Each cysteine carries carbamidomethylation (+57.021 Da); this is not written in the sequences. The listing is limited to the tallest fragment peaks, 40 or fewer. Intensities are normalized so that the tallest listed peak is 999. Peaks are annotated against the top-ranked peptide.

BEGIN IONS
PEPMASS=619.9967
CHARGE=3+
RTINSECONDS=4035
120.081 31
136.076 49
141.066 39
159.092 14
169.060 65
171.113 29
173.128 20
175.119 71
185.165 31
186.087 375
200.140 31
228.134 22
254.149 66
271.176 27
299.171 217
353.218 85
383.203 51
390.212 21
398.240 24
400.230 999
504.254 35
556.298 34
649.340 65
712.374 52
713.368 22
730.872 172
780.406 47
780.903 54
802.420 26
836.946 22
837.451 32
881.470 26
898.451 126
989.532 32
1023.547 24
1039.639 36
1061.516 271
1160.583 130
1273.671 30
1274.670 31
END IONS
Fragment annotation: y4+ 400.23, b2+ 186.09, b3+ 299.17, y13++ 730.87, y1+ 175.12, y12++ 649.34, b2-NH3+ 169.06, y14++ isotope 780.90, y4-NH3+ 383.20, imm Y 136.08, y14++ 780.41, y11++ 556.30, y15++ isotope 837.45, NL-CO internal 200.14, a3+ 271.18, b4+ 398.24, NL internal 228.13, y15++ 836.95, imm W 159.09
Putative peptide: ANLVYWAAANLRDPGAR
Confidence: almost certain, 99%
Modifications: none; Chemical formula: C83H128N26O23; Calculated monoisotopic mass: 1856.9646 Da; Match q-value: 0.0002; Observed mass: 1856.968 Da; Order not shown by the fragments: A1-N2, A7-D13, P14-A16

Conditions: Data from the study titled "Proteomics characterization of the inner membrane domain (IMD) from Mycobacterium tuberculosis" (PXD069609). The sample was sourced from Mycobacterium tuberculosis TBR27. Protein digestion was performed with trypsin. Run on Q Exactive.